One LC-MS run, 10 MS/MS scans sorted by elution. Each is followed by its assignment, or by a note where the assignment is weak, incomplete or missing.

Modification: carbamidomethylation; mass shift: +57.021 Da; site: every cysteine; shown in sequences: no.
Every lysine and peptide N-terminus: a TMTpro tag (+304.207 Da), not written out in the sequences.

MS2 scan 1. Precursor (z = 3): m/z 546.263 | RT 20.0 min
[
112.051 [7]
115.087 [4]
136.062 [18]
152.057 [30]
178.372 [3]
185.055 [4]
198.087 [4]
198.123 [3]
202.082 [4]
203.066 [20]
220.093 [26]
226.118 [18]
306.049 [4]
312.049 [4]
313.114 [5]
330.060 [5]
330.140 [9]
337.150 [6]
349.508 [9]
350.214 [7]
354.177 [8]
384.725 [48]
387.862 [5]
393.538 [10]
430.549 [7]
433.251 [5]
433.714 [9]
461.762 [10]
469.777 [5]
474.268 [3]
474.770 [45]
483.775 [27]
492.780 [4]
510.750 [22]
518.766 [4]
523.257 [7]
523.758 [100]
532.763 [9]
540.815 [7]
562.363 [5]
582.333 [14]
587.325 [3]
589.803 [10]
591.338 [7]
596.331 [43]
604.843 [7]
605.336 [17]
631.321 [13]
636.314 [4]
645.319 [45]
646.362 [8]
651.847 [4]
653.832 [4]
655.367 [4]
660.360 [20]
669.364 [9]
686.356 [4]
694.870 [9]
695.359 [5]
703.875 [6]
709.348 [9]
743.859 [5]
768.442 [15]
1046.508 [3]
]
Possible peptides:
#1 TRHS[Phospho]PTPQQSN | 99%
Peak labels: 198.123 internal PQ-CO | 202.082 y2-H2O | 203.066 y2-NH3 | 220.093 y2 | 226.118 internal PQ | 330.140 y3-H2O | 350.214 b3^2+ | 354.177 internal PQQ | 384.725 b4-H3PO4^2+ | 433.251 b5-H3PO4^2+ | 433.714 b4^2+ | 483.775 b6-H3PO4^2+ | 523.758 b6-H2O^2+ | 532.763 b6^2+ | 562.363 b2 | 596.331 b8-H3PO4^2+ | 636.314 b8-H2O^2+ | 645.319 b8^2+ | 660.360 b9-H3PO4^2+ | 703.875 b10-H3PO4^2+ | 709.348 b9^2+ | 743.859 b10-H2O^2+ | 768.442 b4-H3PO4 | 1046.508 b6-H2O

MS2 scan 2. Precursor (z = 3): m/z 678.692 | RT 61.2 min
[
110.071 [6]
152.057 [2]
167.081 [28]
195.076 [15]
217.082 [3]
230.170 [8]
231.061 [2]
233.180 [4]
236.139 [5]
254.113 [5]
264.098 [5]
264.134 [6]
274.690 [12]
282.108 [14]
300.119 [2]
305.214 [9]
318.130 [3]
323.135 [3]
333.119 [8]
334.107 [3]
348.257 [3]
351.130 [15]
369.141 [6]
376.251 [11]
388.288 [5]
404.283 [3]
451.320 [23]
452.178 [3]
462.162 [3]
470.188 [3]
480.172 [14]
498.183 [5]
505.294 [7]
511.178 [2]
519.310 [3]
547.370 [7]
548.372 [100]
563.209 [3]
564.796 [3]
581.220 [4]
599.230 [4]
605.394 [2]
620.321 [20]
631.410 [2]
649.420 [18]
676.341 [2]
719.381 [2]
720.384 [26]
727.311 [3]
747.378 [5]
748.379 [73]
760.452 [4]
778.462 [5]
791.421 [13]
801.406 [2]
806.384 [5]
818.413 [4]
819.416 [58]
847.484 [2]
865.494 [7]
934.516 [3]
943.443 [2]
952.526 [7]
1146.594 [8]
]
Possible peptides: unassigned

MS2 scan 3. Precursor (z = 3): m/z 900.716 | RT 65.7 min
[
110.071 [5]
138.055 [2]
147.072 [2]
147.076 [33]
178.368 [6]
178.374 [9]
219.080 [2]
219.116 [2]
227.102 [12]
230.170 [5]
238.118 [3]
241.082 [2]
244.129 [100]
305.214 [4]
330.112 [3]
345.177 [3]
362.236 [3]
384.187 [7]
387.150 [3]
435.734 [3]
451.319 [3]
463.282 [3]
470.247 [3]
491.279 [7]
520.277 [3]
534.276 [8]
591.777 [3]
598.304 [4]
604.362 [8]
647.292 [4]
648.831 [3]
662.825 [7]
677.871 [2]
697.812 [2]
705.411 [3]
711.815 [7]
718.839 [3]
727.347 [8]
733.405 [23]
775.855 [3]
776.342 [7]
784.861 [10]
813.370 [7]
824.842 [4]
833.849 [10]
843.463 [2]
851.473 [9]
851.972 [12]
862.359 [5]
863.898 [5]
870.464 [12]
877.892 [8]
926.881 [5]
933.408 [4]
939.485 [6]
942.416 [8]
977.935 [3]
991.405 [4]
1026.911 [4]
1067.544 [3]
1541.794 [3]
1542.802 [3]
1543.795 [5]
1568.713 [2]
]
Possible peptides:
#1 GELEHS[Phospho]QQEEDGEEAM[Oxidation]VGTPQ | 99%
Peak labels: 110.071 immonium H | 147.076 y1 | 219.080 internal AM[Oxidation] | 227.102 y2-NH3 | 244.129 y2 | 305.214 tag ion | 345.177 y3 | 362.236 b1 | 384.187 y4-H2O | 387.150 internal QEE | 435.734 b5^2+ | 463.282 a2 | 470.247 b6-H3PO4^2+ | 491.279 b2 | 534.276 b7-H3PO4^2+ | 598.304 b8-H3PO4^2+ | 604.362 b3 | 647.292 b8^2+ | 662.825 b9-H3PO4^2+ | 705.411 a4 | 711.815 b9^2+ | 727.347 b10-H3PO4^2+ | 733.405 b4 | 776.342 b10^2+ | 784.861 b11-H3PO4^2+ | 813.370 b12-H3PO4^2+ | 824.842 b11-H2O^2+ | 833.849 b11^2+ | 862.359 b12^2+ | 870.464 b5 | 877.892 b13-H3PO4^2+ | 926.881 b13^2+ | 939.485 b6-H3PO4 | 942.416 b14-H3PO4^2+ | 977.935 b15-H3PO4^2+ | 991.405 b14^2+ | 1067.544 b7-H3PO4 | 1568.713 b11-H3PO4

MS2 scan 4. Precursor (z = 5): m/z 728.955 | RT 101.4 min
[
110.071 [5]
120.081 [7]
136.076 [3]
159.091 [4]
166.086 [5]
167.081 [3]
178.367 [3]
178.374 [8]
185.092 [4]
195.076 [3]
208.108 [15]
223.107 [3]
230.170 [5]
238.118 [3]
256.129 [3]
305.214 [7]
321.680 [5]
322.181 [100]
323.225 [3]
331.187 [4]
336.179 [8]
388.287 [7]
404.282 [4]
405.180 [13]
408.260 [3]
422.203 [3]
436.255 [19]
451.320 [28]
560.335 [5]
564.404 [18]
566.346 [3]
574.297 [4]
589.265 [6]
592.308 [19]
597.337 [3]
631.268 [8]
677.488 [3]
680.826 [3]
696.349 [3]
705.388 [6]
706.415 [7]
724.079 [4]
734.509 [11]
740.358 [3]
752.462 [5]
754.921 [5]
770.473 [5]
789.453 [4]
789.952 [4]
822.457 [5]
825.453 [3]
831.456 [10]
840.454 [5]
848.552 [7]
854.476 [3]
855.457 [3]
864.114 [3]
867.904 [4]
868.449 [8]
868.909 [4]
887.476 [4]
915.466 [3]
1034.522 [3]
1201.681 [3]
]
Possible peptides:
#1 MSS[Phospho]PPPS[Phospho]PQKCPS[Phospho]PISEHNGLIK | 75%
#2 MS[Phospho]SPPPS[Phospho]PQKCPS[Phospho]PISEHNGLIK | 10%
Peak labels, taking the likeliest candidate: 110.071 immonium H | 305.214 tag ion | 408.260 a1 | 436.255 b1 | 451.320 y1 | 564.404 y2 | 592.308 b3-H3PO4 | 677.488 y3 | 706.415 y10^2+ | 734.509 y4 | 789.453 y12-H3PO4^2+ | 789.952 y12-H3PO4^2+ M+1 | 848.552 y5 | 1201.681 y8

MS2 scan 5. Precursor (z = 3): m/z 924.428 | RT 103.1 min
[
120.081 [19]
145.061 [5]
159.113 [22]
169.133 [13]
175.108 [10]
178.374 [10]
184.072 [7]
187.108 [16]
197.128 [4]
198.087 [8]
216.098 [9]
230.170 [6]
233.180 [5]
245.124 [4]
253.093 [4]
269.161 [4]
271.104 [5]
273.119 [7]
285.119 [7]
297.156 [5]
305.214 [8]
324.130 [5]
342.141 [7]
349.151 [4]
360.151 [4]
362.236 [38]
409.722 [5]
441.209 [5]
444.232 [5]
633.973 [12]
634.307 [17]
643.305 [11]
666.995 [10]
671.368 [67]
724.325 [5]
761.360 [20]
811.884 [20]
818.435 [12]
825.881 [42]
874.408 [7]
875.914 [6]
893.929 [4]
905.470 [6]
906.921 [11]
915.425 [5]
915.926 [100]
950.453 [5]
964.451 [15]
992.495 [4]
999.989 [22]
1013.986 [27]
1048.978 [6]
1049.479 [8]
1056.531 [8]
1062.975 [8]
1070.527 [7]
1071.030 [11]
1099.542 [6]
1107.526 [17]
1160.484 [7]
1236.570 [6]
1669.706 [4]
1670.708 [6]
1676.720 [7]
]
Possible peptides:
#1 GPPDFSSDEEREPT[Phospho]PVLGSGASVG | 99%
Peak labels: 120.081 immonium F | 145.061 internal GS | 159.113 internal SV-CO | 169.133 internal PV-CO | 175.108 y2 | 187.108 internal SV | 197.128 internal PV | 198.087 internal SGA-H2O | 216.098 internal SGA | 273.119 internal GSGA | 305.214 tag ion | 362.236 b1 | 671.368 b4 | 761.360 b11^2+ | 818.435 b5 | 825.881 b12^2+ | 874.408 b13^2+ | 905.470 b6 | 915.926 b14-H3PO4^2+ | 964.451 b15-H3PO4^2+ | 992.495 b7 | 1013.986 b16-H3PO4^2+ | 1062.975 b16^2+ | 1070.527 b17-H3PO4^2+ | 1071.030 b17-H3PO4^2+ M+1 | 1107.526 b8 | 1236.570 b9

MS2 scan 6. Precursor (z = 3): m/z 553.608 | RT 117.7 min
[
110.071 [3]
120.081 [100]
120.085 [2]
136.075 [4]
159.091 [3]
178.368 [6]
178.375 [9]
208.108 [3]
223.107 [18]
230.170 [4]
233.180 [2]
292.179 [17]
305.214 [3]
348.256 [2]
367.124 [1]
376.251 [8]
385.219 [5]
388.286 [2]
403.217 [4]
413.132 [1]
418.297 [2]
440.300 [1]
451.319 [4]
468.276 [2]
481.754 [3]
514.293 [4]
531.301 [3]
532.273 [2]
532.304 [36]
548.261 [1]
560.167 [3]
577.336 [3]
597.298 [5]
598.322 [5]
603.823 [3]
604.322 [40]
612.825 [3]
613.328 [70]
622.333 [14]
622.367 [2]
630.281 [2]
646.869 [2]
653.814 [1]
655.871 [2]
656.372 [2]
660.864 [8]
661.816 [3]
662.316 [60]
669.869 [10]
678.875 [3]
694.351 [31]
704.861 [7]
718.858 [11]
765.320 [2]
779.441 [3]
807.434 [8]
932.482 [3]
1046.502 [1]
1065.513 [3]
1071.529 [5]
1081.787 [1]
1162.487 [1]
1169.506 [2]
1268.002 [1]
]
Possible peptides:
#1 ASS[Phospho]PPDRIDIFG | 75%
#2 AS[Phospho]SPPDRIDIFG | 20%
Peak labels, taking the likeliest candidate: 120.081 immonium F | 223.107 y2 | 305.214 tag ion | 348.256 a1 | 376.251 b1 | 385.219 internal DRI | 532.304 b3-H3PO4 | 548.261 b7^2+ | 597.298 internal PDRID | 613.328 b9-H3PO4^2+ | 630.281 b3 | 662.316 b9^2+ | 669.869 b10-H3PO4^2+ | 694.351 internal PPDRID | 718.858 b10^2+ | 932.482 y8

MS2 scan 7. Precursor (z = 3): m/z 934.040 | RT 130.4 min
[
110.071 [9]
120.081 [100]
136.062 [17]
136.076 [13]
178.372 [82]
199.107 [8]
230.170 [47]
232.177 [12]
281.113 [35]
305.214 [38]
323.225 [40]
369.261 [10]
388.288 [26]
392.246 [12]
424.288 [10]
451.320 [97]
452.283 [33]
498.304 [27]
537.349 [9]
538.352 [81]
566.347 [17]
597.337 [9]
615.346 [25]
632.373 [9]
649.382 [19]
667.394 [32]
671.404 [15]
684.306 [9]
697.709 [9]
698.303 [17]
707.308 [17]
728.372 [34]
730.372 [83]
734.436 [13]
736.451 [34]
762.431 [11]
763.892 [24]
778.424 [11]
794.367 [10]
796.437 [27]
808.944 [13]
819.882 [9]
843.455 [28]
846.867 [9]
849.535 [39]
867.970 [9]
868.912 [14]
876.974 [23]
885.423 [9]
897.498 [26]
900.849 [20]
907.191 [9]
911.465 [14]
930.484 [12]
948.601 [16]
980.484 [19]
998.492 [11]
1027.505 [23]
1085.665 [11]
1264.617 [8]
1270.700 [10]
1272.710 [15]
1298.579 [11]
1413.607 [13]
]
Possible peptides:
#1 FYDLSDS[Phospho]DS[Phospho]DLS[Phospho]DEESK | 40%
#2 FYDLS[Phospho]DS[Phospho]DS[Phospho]DLSDEESK | 30%
#3 FYDLS[Phospho]DSDS[Phospho]DLS[Phospho]DEESK | 10%
#4 FYDLS[Phospho]DS[Phospho]DSDLS[Phospho]DEESK | 10%
Peak labels, taking the likeliest candidate: 120.081 immonium F | 136.076 immonium Y | 305.214 tag ion | 424.288 a1 | 451.320 y1 | 452.283 b1 | 538.352 y2 | 597.337 b2-H2O | 615.346 b2 | 649.382 y3-H2O | 667.394 y3 | 730.372 b3 | 778.424 y4-H2O | 796.437 y4 | 843.455 b4 | 911.465 y5 | 930.484 b5 | 980.484 y6-H3PO4 | 1027.505 b6-H2O

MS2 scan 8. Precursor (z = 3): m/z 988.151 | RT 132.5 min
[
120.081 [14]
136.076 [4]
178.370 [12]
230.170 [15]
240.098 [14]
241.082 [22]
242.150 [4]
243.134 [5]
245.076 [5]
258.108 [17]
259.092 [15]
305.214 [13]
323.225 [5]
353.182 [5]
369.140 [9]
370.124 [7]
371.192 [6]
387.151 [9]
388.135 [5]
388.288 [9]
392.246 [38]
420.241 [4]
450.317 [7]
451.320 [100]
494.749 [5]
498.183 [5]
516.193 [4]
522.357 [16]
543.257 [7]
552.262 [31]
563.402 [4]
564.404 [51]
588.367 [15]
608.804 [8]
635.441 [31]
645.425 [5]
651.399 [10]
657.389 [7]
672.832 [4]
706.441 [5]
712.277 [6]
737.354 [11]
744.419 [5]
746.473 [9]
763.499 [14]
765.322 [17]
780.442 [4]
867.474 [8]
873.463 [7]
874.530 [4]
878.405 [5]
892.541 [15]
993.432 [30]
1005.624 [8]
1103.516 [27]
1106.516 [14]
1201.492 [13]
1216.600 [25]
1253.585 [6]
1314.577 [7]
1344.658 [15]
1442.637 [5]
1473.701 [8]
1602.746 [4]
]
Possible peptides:
#1 SPVS[Phospho]SEDDLQEEEQLEQAIK | 60%
#2 SPVSS[Phospho]EDDLQEEEQLEQAIK | 35%
Peak labels, taking the likeliest candidate: 240.098 internal QE-H2O | 241.082 internal EE-H2O | 242.150 internal LQ | 243.134 internal LE | 245.076 internal ED | 258.108 internal QE | 259.092 internal EE | 305.214 tag ion | 353.182 internal LQE-H2O | 369.140 internal QEE-H2O | 370.124 internal EEE-H2O | 371.192 internal LQE | 387.151 internal QEE | 388.135 internal EEE | 392.246 b1 | 451.320 y1 | 516.193 internal QEEE | 564.404 y2 | 588.367 b3 | 635.441 y3 | 657.389 b4-H3PO4 | 737.354 b4-H2O | 744.419 b5-H3PO4 | 746.473 y4-NH3 | 763.499 y4 | 873.463 b6-H3PO4 | 874.530 y5-H2O | 892.541 y5 | 1005.624 y6 | 1103.516 b8-H3PO4 | 1201.492 b8 | 1216.600 b9-H3PO4 | 1314.577 b9 | 1344.658 b10-H3PO4 | 1442.637 b10 | 1473.701 b11-H3PO4 | 1602.746 b12-H3PO4

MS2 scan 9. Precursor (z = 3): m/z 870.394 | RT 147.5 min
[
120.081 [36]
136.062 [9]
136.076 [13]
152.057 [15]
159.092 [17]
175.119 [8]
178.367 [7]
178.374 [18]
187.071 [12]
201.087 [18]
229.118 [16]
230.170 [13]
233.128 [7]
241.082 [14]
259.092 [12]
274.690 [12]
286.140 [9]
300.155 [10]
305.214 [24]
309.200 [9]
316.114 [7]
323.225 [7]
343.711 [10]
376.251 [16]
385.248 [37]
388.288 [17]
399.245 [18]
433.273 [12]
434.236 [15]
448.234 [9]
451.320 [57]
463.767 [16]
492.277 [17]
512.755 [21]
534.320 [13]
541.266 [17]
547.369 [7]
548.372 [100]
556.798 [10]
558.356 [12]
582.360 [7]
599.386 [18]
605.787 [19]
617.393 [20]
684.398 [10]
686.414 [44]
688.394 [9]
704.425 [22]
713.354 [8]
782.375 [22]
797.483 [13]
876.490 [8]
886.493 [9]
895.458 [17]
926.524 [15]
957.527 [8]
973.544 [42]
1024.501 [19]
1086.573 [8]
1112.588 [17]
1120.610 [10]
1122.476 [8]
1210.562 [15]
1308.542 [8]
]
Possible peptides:
#1 AS[Phospho]LGS[Phospho]LEGEVEAEASS[Phospho]PK | 95%
Peak labels: 274.690 y2^2+ | 286.140 internal GEV | 300.155 internal LEG | 305.214 tag ion | 309.200 y3-H3PO4^2+ | 316.114 internal EGE | 376.251 b1 | 451.320 y1 | 548.372 y2 | 558.356 b3-H3PO4 | 617.393 y3-H3PO4 | 704.425 y4-H3PO4 | 713.354 b4 | 782.375 b5-H3PO4 | 895.458 b6-H3PO4 | 1024.501 b7-H3PO4 | 1122.476 b7 | 1210.562 b9-H3PO4 | 1308.542 b9

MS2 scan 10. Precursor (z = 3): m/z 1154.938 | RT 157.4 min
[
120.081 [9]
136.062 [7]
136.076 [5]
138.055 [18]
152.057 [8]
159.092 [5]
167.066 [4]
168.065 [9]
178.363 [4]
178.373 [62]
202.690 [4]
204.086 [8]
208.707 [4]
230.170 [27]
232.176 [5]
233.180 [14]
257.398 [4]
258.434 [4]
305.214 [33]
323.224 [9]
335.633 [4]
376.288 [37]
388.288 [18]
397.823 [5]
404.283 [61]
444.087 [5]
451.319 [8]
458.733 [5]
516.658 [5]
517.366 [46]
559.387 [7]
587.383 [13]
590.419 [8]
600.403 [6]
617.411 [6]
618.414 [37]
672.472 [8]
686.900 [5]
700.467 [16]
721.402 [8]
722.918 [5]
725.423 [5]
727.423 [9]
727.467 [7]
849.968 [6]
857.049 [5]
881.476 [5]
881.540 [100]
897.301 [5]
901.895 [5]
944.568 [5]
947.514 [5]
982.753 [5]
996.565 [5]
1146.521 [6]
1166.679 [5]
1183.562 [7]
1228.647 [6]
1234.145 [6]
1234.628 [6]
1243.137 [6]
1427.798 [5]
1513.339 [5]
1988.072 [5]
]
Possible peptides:
#1 VLTPTQVMNRPSSIS[Phospho]WDGLDPGKLY | 35%
#2 VLTPTQVMNRPSS[Phospho]ISWDGLDPGKLY | 25%
#3 VLTPTQVMNRPS[Phospho]SISWDGLDPGKLY | 25%
Peak labels, taking the likeliest candidate: 136.076 immonium Y | 159.092 immonium W | 305.214 tag ion | 376.288 a1 | 404.283 b1 | 517.366 b2 | 587.383 internal PGK | 590.419 a3 | 600.403 b3-H2O | 618.414 b3 | 700.467 internal PGKL | 722.918 b10^2+ | 727.467 y3 | 849.968 b13-NH3^2+ | 881.540 y5 | 944.568 b6 | 996.565 y6 | 1166.679 y8 | 1427.798 b10-NH3

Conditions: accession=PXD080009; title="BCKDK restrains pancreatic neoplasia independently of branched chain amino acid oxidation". This sample is of Mus musculus origin. Pancreas ground under liquid nitrogen, lysed with SDC, S-trap tryptic digestion, TMTpro 16-plex labelling, Fe-NTA phosphopeptide enrichment, nanoLC Orbitrap Fusion Lumos with FAIMS, DDA hrMS2. The sample: material: pancreas tissue; extract: phosphopeptide enrichment (Fe-NTA). The protease here was trypsin. Acquisition: HCD on Orbitrap Fusion Lumos.